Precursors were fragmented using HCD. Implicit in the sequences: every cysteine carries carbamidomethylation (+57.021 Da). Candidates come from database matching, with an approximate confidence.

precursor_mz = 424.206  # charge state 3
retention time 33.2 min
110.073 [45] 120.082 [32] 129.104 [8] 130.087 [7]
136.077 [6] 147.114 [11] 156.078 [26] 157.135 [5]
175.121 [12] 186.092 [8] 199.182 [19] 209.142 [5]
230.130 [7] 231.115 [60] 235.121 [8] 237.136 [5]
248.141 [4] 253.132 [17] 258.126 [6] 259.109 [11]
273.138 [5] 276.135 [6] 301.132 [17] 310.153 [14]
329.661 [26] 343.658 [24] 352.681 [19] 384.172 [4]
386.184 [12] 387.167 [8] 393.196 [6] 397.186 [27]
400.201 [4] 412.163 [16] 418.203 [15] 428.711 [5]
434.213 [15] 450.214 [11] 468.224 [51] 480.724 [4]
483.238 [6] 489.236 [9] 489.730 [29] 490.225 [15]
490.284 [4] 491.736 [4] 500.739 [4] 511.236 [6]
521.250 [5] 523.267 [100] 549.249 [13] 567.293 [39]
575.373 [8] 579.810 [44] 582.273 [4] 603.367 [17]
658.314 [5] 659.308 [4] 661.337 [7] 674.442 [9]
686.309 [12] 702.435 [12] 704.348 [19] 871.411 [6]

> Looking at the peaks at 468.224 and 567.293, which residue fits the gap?
The gap is 99.069, which matches valine (V), residue mass 99.068.

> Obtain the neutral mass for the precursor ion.
Applying (m/z − 1.00728) × 3 yields 1269.596 Da.

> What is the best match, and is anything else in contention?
{"QFQYHVASGPH": "99%"}

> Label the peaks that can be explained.
Imm-H at 110.073, Imm-F at 120.082, Imm-Y at 136.077, y1 at 156.078, int(HV-CO) at 209.142, y2-H2O at 235.121, int(HV) at 237.136, a2 at 248.141, y2 at 253.132, b2-H2O at 258.126, b2-NH3 at 259.109, int(YH-CO) at 273.138, b2 at 276.135, int(YH) at 301.132, y3 at 310.153, b5-H2O++ at 343.658, y7++ at 352.681, b3-H2O at 386.184, b3-NH3 at 387.167, b6-H2O++ at 393.196, y4 at 397.186, int(YHV) at 400.201, prec-H2O+++ at 418.203, b7-H2O++ at 428.711, y8++ at 434.213, y5-H2O at 450.214, y5 at 468.224, y9-H2O++ at 489.236, y9-NH3++ at 489.730, b9-H2O++ at 500.739, b4-H2O at 549.249, y6 at 567.293, b5-H2O at 686.309, y7 at 704.348

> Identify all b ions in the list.
b2.

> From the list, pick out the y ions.
y1, y2, y3, y4, y5, y6, y7 and y8.